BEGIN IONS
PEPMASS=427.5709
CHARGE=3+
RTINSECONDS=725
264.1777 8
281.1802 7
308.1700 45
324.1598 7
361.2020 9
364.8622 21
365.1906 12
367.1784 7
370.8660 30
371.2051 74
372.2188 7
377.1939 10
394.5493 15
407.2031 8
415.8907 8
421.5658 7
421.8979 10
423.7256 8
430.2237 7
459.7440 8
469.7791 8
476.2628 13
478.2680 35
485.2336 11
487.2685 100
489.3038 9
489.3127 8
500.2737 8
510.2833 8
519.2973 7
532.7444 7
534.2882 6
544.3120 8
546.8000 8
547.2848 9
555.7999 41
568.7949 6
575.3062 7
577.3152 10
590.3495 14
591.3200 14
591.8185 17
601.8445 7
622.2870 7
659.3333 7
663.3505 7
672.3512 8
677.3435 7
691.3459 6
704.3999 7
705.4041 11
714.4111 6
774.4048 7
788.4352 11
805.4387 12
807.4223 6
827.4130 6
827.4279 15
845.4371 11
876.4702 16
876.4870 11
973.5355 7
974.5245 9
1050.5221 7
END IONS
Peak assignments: b3 (308.17), y3 (361.20), y10 3+ (370.87), int. AHPA (377.19), y11 3+ (394.55), int. HPAT (407.20), prec-H2O 3+ (421.57), prec-NH3 3+ (421.90), y8-NH3 2+ (430.22), b5 (476.26), y9-H2O 2+ (478.27), int. PATNT (485.23), y9 2+ (487.27), y4 (489.30), b10 2+ (510.28), y10-H2O 2+ (546.80), y10-NH3 2+ (547.28), y10 2+ (555.80), b6 (577.32), y5 (590.35), y11 2+ (591.32), y11 2+ isotope (591.82), b7 (691.35), y6 (704.40), b8-H2O (774.40), y7 (805.44), y8 (876.47), y9 (973.54)
Putative peptide: VAHPATNTKVDK
Match confidence: 99%
Mods: none
Molecular formula: C55H93N17O18
Calculated monoisotopic mass: 1279.6884 Da
Error: +1.9 ppm
Bonds covered: 10 of 11
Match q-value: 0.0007
Specificity: one end was not made by the enzyme

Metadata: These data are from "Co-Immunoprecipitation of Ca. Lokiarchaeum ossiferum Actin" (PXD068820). Source species: Candidatus Lokiarchaeum ossiferum. Sample conditions: material: formaldehyde-crosslinked cell lysate; treatment: anti-Lokiactin antibody pull-down; extract: immunoprecipitation, on-bead digest. The proteins were cleaved with trypsin. Instrument for these spectra: timsTOF HT.